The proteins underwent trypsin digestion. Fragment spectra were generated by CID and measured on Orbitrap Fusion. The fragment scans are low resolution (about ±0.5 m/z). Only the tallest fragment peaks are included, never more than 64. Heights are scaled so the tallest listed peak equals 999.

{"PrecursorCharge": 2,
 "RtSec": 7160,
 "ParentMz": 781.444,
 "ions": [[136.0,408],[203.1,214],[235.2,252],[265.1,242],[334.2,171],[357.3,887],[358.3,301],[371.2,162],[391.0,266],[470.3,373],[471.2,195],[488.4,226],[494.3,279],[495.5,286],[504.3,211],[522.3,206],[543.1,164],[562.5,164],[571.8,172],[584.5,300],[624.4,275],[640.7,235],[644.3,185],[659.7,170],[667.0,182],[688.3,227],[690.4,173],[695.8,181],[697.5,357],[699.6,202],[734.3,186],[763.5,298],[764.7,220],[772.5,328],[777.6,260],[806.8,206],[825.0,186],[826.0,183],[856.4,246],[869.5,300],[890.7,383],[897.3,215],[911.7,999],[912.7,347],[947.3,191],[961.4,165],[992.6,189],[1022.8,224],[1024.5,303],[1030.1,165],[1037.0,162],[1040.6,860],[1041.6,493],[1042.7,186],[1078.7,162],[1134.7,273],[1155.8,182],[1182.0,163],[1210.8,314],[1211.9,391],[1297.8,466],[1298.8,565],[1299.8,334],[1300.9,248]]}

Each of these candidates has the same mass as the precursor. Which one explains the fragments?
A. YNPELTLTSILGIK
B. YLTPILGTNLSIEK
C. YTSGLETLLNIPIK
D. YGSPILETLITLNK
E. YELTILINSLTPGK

YTSGLETLLNIPIK, candidate C. Matches among the b and y ions: 3 for A, 1 for B, 11 for C, 1 for D and 2 for E.

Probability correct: 0.99
Marked peaks: {"y8": 911.7, "y3": 357.3, "y9": 1040.6, "y9 M+1": 1041.6, "y12": 1297.8, "y4": 470.3, "y6": 697.5, "y8 M+1": 912.7, "precursor-H2O++": 772.5, "y11": 1210.8, "y3 M+1": 358.3, "y5": 584.5, "a5": 494.3, "b2": 265.1, "b5-H2O": 504.3, "b5": 522.3, "b7-H2O": 734.3, "b3-H2O": 334.2}